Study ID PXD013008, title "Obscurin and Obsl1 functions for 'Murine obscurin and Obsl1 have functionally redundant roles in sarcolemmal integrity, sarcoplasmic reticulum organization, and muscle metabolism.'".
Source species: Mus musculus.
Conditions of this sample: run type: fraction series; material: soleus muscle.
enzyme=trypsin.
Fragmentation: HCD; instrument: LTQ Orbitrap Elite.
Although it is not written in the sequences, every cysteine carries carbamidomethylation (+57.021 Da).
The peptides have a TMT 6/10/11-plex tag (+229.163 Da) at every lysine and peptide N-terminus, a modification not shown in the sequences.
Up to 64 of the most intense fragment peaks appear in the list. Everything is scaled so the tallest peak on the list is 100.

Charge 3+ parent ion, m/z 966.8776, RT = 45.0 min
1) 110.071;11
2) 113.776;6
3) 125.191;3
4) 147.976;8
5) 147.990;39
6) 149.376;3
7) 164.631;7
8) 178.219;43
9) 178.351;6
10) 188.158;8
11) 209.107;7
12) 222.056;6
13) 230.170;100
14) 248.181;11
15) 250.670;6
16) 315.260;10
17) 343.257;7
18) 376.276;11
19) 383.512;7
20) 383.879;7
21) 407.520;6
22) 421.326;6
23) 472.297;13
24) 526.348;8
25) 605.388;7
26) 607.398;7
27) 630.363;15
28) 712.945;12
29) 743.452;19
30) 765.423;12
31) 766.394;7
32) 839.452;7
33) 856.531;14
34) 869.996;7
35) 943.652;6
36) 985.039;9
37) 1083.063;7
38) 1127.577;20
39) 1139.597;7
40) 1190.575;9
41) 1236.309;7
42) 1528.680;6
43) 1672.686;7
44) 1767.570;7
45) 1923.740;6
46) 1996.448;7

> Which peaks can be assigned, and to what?
110.07,imm(H)
230.17,whole tag
315.26,a1
343.26,b1
376.28,y1
472.30,b2
605.39,y3
607.40,b7++
630.36,b4
712.95,b9++
743.45,b5
765.42,y4
856.53,b6
1127.58,y8

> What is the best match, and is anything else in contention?
LEGTLLKPNM(+15.99)VTPGHACTQK
Probability: 0.98

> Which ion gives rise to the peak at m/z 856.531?
m/z 856.531 = b6; the first 6 residues (LEGTLL), charge 1+.

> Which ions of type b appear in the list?
b1, b2, b4, b5, b6, b7 and b9.